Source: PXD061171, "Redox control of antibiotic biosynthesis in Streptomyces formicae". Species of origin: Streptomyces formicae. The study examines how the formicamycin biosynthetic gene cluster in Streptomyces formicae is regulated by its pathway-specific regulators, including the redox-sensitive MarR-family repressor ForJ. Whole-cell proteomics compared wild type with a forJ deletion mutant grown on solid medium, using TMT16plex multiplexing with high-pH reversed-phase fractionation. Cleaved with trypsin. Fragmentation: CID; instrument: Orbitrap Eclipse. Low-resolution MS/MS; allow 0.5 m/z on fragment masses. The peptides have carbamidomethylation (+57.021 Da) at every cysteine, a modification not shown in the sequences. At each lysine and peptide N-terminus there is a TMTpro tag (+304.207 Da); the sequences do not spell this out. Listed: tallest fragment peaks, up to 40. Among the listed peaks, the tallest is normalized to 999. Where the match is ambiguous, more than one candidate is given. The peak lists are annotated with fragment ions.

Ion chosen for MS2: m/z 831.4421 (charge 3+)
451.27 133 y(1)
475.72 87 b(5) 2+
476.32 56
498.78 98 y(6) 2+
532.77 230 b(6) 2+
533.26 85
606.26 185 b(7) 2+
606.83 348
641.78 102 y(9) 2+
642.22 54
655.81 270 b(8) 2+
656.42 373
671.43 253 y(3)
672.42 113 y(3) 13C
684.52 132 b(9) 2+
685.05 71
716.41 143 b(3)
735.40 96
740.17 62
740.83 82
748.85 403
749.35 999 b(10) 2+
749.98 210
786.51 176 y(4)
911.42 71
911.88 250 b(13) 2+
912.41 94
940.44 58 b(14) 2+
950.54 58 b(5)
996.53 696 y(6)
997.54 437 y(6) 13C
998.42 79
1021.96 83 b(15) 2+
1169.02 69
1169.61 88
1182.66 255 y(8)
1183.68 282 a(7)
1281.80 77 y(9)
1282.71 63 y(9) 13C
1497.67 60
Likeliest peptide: YFTPHNFVGEPIDGYK (99%)
Mods: only the fixed ones; Intensity explained: 69%; Bond coverage: 11 of 15; Protein: D-alanyl-D-alanine dipeptidase (KY5_1125, A0A291Q3P6); Protein's organism: Streptomyces formicae; Residues whose order the peaks leave open: Y1-T3, P4-H5, P11-I12